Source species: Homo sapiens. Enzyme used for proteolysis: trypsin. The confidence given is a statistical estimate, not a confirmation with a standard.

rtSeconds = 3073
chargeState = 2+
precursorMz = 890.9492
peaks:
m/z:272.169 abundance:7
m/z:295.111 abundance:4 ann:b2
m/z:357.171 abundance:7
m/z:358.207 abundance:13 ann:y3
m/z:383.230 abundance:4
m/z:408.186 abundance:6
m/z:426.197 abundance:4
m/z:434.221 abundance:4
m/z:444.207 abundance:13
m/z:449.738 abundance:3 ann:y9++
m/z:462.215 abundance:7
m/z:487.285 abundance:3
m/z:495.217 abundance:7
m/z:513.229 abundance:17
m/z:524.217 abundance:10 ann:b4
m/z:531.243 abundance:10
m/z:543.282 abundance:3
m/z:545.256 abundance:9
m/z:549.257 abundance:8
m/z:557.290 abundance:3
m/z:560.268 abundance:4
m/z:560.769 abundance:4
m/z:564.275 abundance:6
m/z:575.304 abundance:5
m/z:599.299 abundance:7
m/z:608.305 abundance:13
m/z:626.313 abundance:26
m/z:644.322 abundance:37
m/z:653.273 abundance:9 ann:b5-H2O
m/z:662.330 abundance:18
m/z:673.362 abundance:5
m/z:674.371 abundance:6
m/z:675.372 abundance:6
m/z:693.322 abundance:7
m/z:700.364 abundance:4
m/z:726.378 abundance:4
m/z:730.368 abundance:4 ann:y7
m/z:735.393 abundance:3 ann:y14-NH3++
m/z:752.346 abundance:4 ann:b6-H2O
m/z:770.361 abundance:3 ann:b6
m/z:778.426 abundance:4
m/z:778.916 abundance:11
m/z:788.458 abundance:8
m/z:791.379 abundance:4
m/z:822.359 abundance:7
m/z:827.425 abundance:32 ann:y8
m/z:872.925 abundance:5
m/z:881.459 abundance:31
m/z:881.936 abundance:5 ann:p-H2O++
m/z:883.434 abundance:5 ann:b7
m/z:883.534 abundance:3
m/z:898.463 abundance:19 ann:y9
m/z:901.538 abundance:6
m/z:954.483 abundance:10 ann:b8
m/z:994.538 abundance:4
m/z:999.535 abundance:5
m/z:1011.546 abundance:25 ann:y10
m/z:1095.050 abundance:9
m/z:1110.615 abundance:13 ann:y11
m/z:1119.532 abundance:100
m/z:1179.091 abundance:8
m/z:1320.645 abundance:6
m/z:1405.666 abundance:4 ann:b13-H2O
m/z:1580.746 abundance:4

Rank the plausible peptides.
* FM(+15.99)QTFVLAPEGSVPNK, 99%
Looks chimeric with: TVSSSSLPSLEEYEPR (2+), giving y4 at 564.275 | y5 at 693.322 | y6 at 822.359 | y9 at 1119.532 | y14 at 1580.746